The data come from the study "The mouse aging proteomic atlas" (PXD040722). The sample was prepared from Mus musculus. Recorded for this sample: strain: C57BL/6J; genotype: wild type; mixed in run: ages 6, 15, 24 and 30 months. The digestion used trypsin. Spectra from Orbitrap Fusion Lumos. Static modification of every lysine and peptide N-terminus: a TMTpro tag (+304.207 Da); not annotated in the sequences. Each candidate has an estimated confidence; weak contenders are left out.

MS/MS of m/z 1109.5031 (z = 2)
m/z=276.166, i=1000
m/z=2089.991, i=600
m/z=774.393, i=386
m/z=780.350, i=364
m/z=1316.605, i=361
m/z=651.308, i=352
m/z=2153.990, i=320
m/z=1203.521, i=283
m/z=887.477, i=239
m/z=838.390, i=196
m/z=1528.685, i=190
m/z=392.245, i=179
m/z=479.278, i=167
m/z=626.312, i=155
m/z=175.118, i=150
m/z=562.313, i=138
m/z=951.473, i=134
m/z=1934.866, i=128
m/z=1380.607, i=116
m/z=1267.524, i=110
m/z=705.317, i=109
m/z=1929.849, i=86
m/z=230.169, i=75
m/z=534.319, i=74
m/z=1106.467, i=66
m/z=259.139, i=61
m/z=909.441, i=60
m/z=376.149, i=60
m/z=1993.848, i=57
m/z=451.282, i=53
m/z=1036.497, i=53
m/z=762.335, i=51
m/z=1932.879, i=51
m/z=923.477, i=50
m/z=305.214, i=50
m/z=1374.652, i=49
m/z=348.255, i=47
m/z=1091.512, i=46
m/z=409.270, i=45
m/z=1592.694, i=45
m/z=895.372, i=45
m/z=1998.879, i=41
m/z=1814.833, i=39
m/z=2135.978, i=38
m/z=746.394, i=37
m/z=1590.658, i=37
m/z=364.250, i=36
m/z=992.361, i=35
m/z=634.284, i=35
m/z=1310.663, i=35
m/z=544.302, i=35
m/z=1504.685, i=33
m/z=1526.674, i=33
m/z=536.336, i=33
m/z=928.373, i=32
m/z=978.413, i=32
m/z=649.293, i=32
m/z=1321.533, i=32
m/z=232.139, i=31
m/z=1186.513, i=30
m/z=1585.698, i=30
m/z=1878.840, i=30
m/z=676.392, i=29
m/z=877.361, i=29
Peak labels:
| m/z | ion |
|---|---|
| 175.118 | y1 |
| 276.166 | y2 |
| 651.308 | y5 |
| 780.350 | y6 |
| 895.372 | y7 |
| 1267.524 | y11 |
| 1380.607 | y12 |
| 1592.694 | y14 |
| 392.245 | b1 |
| 479.278 | b2 |
| 626.312 | b3 |
| 838.390 | b5 |
| 951.473 | b6 |
| 259.139 | y2-NH3 |
| 634.284 | y5-NH3 |
| 762.335 | y6-H2O |
| 877.361 | y7-H2O |
| 978.413 | y8-CH4SO |
| 1106.467 | y10-CH4SO |
| 1203.521 | y11-CH4SO |
| 1316.605 | y12-CH4SO |
| 1528.685 | y14-CH4SO |
| 562.313 | b3-CH4SO |
| 774.393 | b5-CH4SO |
| 887.477 | b6-CH4SO |
| 1374.652 | b11-CH4SO |
| 1878.840 | b15-CH4SO |
| 364.250 | a1 |
| 451.282 | a2 |
| 923.477 | a6 |
| 376.149 | int PYD |
| 305.214 | intact tag |
Proposed peptide: SSM(+15.99)PDLPGAM(+15.99)DEPYDTR, probability 99%
Mods: oxidation on M3 and oxidation on M10; Molecular formula: C86[13C]7H145N21[15N]2O35S2; Calculated mass: 2216.9890 Da; Mass error: +1.2 ppm; Bonds covered: 10 of 16; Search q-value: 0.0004; Protein match: Kynurenine--oxoglutarate transaminase 1 (Kyat1, Q8BTY1); Precursor neutral mass: 2216.992 Da